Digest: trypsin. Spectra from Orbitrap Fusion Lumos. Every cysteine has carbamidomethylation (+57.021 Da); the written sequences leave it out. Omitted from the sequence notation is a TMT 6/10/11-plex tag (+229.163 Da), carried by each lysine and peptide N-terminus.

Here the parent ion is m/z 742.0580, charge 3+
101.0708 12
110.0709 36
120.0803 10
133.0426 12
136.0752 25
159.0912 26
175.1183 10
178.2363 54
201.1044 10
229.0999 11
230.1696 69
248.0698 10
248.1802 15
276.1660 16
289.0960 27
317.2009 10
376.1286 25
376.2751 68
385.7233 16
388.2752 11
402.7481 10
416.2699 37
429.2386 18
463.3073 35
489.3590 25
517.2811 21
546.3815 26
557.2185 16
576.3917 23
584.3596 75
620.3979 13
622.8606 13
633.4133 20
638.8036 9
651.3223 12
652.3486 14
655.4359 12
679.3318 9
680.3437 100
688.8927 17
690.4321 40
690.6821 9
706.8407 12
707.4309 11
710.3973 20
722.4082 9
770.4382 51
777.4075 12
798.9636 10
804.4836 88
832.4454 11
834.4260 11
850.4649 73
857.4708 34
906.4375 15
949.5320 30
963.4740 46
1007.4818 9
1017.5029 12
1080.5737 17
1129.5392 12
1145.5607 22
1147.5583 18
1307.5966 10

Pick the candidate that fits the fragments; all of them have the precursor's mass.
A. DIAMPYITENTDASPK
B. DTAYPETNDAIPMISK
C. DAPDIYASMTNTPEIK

Choice B (DTAYPETNDAIPMISK). b and y ions matched in the spectrum: 1 for A, 11 for B and 2 for C.

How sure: very high, 99%
Marked peaks: 376.28: y(1), 463.31: y(2), 576.39: y(3), 707.43: y(4), 804.48: y(5), 402.75: y(5)++, 517.28: b(3), 680.34: b(4), 906.44: b(6), 1007.48: b(7), 1307.60: b(10), 317.20: a(1), 652.35: a(4), 557.22: internal PETND, 136.08: immonium Y, 230.17: whole tag